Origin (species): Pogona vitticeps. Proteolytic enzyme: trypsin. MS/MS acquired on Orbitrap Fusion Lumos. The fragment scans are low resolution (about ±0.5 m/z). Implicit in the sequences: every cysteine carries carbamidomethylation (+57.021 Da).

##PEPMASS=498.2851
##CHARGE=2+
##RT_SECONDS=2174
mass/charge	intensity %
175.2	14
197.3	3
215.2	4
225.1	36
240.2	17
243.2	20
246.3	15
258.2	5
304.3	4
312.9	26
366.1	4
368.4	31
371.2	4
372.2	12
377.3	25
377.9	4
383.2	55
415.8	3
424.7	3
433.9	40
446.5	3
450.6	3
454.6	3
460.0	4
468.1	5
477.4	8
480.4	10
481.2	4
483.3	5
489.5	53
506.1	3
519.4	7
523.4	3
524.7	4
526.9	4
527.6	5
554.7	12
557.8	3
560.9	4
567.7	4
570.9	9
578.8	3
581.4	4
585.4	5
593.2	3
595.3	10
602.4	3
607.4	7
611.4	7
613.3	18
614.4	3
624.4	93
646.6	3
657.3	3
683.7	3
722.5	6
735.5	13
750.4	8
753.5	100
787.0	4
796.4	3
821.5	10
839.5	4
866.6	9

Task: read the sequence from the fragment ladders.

At charge 2+, a precursor m/z of 498.2851 gives a neutral mass of 994.556 Da.

y series, read from the C-terminus, starting from water plus a proton (19.018):
y1 175.2: +156.2 = R
y2 246.3: +71.1 = A
y3 383.2: +136.9 = H
y5 624.4: +241.2 = tentatively K/Q + L/I, order unknown
y6 753.5: +129.1 = E
y7 866.6: +113.1 = L/I
Last y ion to whole peptide (MH+): 129.0 = tentatively E

b ladder, starting at 1.007 for a proton, read from the N-terminus:
b2 243.2: +242.2 = tentatively E + L/I, or K/Q + N, order unknown
b3 372.2: +129.0 = E
b5 613.3: +241.1 = tentatively K/Q + L/I, order unknown
b6 750.4: +137.1 = H
b7 821.5: +71.1 = A
How far from the last b ion to MH+ minus water? 156.1 = R

Combined: (129.0 Da)LE(241.1 Da)HAR. These steps give only the mass of each gap. Any L could be I.

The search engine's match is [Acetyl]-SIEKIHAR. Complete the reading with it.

129.0 = [Acetyl]-S (calculated 129.043)
241.1 = KI (calculated 241.179)
The peptide's calculated mass is 994.556 Da.

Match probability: 99%
Interpreted peaks: 175.2 -> y1; 215.2 -> a2; 225.1 -> b2-18; 243.2 -> b2; 246.3 -> y2; 312.9 -> y5^2; 368.4 -> y6-18^2; 372.2 -> b3; 377.3 -> y6^2; 383.2 -> y3; 433.9 -> y7^2; 483.3 -> b4-17; 489.5 -> p-18^2; 595.3 -> b5-18; 607.4 -> y5-17; 613.3 -> b5; 614.4 -> b5 isotope; 624.4 -> y5; 722.5 -> a6; 735.5 -> y6-18; 750.4 -> b6; 753.5 -> y6; 821.5 -> b7; 866.6 -> y7